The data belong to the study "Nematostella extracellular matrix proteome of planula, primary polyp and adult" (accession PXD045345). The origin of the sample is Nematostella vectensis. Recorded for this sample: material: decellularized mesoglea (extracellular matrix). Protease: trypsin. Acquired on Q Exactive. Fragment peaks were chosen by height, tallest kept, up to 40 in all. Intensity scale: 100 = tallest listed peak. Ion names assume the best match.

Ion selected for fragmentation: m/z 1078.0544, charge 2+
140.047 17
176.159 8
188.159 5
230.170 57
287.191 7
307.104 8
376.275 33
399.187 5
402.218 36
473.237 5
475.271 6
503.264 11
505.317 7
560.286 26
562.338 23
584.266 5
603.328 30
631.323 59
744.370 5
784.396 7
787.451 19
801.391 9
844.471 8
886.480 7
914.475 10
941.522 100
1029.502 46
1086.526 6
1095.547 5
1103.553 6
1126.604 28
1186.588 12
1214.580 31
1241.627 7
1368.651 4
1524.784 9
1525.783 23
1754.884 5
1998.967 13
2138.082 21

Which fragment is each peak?
376.275,y1
505.317,y2
562.338,y3
787.451,y5
844.471,y6
941.522,y7
1126.604,y9
1241.627,y10
1524.784,y13
287.191,b1
402.218,b2
503.264,b3
560.286,b4
631.323,b5
744.370,b6
801.391,b7
914.475,b8
1029.502,b9
1086.526,b10
1214.580,b11
1368.651,b13
475.271,a3
603.328,a5
886.480,a8
1186.588,a11
399.187,int P[+15.9949]GID
584.266,int P[+15.9949]GIDGQ
230.170,tag ion

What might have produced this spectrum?
1. [+229.1629]-GDTGAP[+15.9949]GIDGQPGPQGEK[+229.1629] - 0.90

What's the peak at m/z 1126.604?
mz=1126.604; ion=y9; description=the last 9 residues (GQPGPQGEK), charge 1+

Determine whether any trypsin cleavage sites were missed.
No site was missed.

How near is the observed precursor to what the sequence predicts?
The theoretical value, m/z 1078.0552, yields a relative error of -0.8 ppm.